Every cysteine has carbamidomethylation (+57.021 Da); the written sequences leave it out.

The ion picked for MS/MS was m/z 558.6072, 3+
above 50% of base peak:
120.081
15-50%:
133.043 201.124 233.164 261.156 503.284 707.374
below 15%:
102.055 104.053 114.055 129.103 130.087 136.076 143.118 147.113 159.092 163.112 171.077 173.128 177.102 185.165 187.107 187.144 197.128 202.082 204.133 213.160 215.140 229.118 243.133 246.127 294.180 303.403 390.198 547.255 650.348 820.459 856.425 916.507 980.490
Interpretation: ITSNMFCLGFLEGGK 99%
Formula: C74H116N18O22S2 | Precursor mass error: +2.7 ppm | Intensity explained: 68% | Backbone bonds with an ion: 11 of 14 | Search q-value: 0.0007 | Residues the ladder does not order: I1-T2, S3-M5
Identified fragments: 120.081 -> F immonium, 707.374 -> y7, 261.156 -> y3, 133.043 -> C(cam) immonium, 503.284 -> y5, 147.113 -> y1, 129.103 -> y1-H2O, 390.198 -> y4, 215.140 -> b2, 104.053 -> M immonium, 820.459 -> y8, 547.255 -> b5, 130.087 -> y1-NH3, 187.144 -> a2, 980.490 -> y9, 102.055 -> E immonium, 650.348 -> y6, 202.082 -> internal-SN, 204.133 -> y2, 243.133 -> internal-LE, 197.128 -> b2-H2O, 187.107 -> y2-NH3

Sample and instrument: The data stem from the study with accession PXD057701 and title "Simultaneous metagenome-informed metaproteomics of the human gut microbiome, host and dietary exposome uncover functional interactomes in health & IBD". Species listed for the study: Homo sapiens and Mus musculus. The proteins had been digested by trypsin. Spectra were acquired by HCD fragmentation.